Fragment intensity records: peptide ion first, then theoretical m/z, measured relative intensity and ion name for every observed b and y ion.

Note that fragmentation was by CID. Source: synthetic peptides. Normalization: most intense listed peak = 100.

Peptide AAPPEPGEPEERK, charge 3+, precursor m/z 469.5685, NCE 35
143.081 1 b_2
147.113 1 y_1
152.111 1 y_2 2+
216.632 1 y_3 2+
240.134 1 b_3
303.214 1 y_2
329.680 1 y_5 2+
337.187 1 b_4
422.712 100 y_7 2+
432.257 1 y_3
535.759 1 y_9 2+
561.299 1 y_4
563.282 1 b_6
584.286 4 y_10 2+
620.304 1 b_7
630.796 1 b_12 2+
632.812 16 y_11 2+
658.352 1 y_5
668.331 1 y_12 2+
749.346 1 b_8
787.394 1 y_6
941.469 1 y_8
975.442 1 b_10
1167.564 1 y_10

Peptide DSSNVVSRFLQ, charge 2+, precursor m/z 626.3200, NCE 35
203.066 1 b_2
260.160 11 y_2
290.098 1 b_3
375.219 1 y_6 2+
404.141 3 b_4
407.229 10 y_3
423.209 2 b_8 2+
424.753 1 y_7 2+
481.775 1 y_8 2+
496.743 10 b_9 2+
503.210 38 b_5
525.291 5 y_9 2+
553.285 27 b_10 2+
563.330 12 y_4
568.807 1 y_10 2+
602.278 17 b_6
650.362 42 y_5
689.310 5 b_7
749.430 71 y_6
845.411 23 b_8
848.499 7 y_7
962.542 3 y_8
992.480 33 b_9
1049.574 1 y_9
1105.564 100 b_10
1136.606 1 y_10

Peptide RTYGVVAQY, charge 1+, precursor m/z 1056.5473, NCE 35
310.140 1 y_2
381.177 2 y_3
421.219 6 b_3
478.241 7 b_4
480.245 2 y_4
577.309 11 b_5
636.335 1 y_6
676.378 20 b_6
747.415 42 b_7
799.398 5 y_7
875.473 100 b_8
900.446 4 y_8

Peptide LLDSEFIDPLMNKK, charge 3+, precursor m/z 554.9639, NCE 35
195.129 1 y_3 2+
227.175 5 b_2
260.649 1 y_4 2+
275.208 1 y_2
317.191 1 y_5 2+
342.202 1 b_3
365.718 5 y_6 2+
389.251 1 y_3
423.231 1 y_7 2+
429.234 1 b_4
479.773 1 y_8 2+
520.291 1 y_4
553.307 1 y_9 2+
558.277 1 b_5
617.829 2 y_10 2+
633.375 1 y_5
661.345 7 y_11 2+
705.345 1 b_6
718.858 100 y_12 2+
730.428 4 y_6
758.889 1 b_13 2+
775.400 14 y_13 2+
818.429 1 b_7
845.455 1 y_7
933.456 1 b_8
958.539 1 y_8
1105.607 1 y_9
1143.593 1 b_10
1274.634 1 b_11

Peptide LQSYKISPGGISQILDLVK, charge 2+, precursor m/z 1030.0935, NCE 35
329.182 3 b_3
359.265 5 y_3
474.292 15 y_4
492.245 7 b_4
516.280 1 b_10 2+
543.332 1 y_10 2+
571.843 1 y_11 2+
572.822 1 b_11 2+
587.376 8 y_5
616.338 1 b_12 2+
620.340 8 b_5
620.369 8 y_12 2+
663.885 1 y_13 2+
680.367 2 b_13 2+
700.460 5 y_6
720.427 1 y_14 2+
733.424 39 b_6
736.909 2 b_14 2+
784.475 12 y_15 2+
793.451 2 b_15 2+
820.456 41 b_7
828.519 4 y_7
850.965 3 b_16 2+
866.006 11 y_16 2+
915.551 14 y_8
917.509 4 b_8
957.041 5 b_18 2+
973.552 2 y_18 2+
974.531 3 b_9
1031.552 1 b_10
1085.656 4 y_10
1142.678 11 y_11
1144.636 10 b_11
1231.668 3 b_12
1239.731 85 y_12
1326.763 100 y_13
1359.727 4 b_13
1439.847 40 y_14
1472.811 4 b_14
1567.942 6 y_15
1585.895 4 b_15
1700.922 10 b_16
1731.005 1 y_16
1814.006 2 b_17
1818.037 2 y_17
1913.074 1 b_18

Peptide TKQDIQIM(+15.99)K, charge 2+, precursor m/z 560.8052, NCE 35
230.150 31 b_2
268.149 1 y_4 2+
294.148 11 y_2
324.691 1 y_5 2+
357.693 2 b_6 2+
358.208 16 b_3
382.205 1 y_6 2+
407.232 11 y_3
414.235 1 b_7 2+
446.234 1 y_7 2+
473.235 20 b_4
487.752 1 b_8 2+
510.281 16 y_8 2+
535.291 23 y_4
586.320 12 b_5
648.375 25 y_5
714.378 9 b_6
763.402 44 y_6
827.462 32 b_7
891.460 100 y_7
974.498 12 b_8

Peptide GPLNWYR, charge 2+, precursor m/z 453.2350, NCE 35
155.081 19 b_2
175.119 27 y_1
268.166 17 b_3
319.656 1 y_4 2+
338.182 33 y_2
376.198 18 y_5 2+
382.208 18 b_4
424.724 100 y_6 2+
524.262 45 y_3
568.288 5 b_5
638.305 93 y_4
731.351 8 b_6
751.389 29 y_5

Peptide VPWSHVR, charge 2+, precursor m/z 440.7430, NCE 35
175.119 1 y_1
197.128 3 b_2
249.643 1 y_4 2+
274.187 2 y_2
304.153 1 b_5 2+
342.682 13 y_5 2+
353.687 1 b_6 2+
383.208 2 b_3
391.209 100 y_6 2+
411.246 3 y_3
470.240 1 b_4
498.278 9 y_4
607.299 1 b_5
684.358 20 y_5
706.367 2 b_6
781.410 3 y_6

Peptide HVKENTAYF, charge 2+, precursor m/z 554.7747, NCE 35
166.086 5 y_1
237.135 15 b_2
304.661 1 b_5 2+
329.150 36 y_2
355.185 3 b_6 2+
365.230 3 b_3
390.704 7 b_7 2+
400.187 1 y_3
436.711 5 y_7 2+
472.235 100 b_8 2+
486.245 2 y_8 2+
494.272 3 b_4
501.234 5 y_4
608.315 5 b_5
615.277 1 y_5
709.363 6 b_6
744.320 2 y_6
780.400 53 b_7
872.415 28 y_7
943.463 6 b_8
971.483 8 y_8